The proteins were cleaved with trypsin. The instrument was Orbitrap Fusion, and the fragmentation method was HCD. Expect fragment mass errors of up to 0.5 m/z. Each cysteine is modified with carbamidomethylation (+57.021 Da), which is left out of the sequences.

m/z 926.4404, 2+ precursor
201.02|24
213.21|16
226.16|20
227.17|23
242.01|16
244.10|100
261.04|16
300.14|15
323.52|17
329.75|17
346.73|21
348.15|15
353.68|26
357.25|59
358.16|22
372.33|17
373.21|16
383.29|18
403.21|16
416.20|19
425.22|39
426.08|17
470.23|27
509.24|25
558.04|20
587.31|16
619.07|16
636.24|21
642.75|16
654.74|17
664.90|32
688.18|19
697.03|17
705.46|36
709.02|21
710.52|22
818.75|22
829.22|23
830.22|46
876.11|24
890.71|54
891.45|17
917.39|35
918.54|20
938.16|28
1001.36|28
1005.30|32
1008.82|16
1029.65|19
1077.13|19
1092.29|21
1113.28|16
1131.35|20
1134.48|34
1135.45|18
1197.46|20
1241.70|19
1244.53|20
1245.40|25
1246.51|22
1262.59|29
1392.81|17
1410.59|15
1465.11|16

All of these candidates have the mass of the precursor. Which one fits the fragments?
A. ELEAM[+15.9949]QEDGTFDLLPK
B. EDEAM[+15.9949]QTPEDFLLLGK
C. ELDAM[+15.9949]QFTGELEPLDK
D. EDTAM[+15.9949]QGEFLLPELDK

Best fit: A
Number of matched b and y ions: 9 for A, 1 for B, 2 for C and 0 for D.

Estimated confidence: 99%
Peaks accounted for: y2 (244.10), y3 (357.25), b7-NH3 (830.22), b4-H2O (425.22), y12 2+ (705.46), precursor-H2O 2+ (917.39), y10 (1134.48), y9 (1005.30), y11 (1262.59), b9-H2O (1001.36), y4 (470.23), b7-H2O (829.22), y2-H2O (226.16), y11-H2O (1244.53), y10 M+1 (1135.45)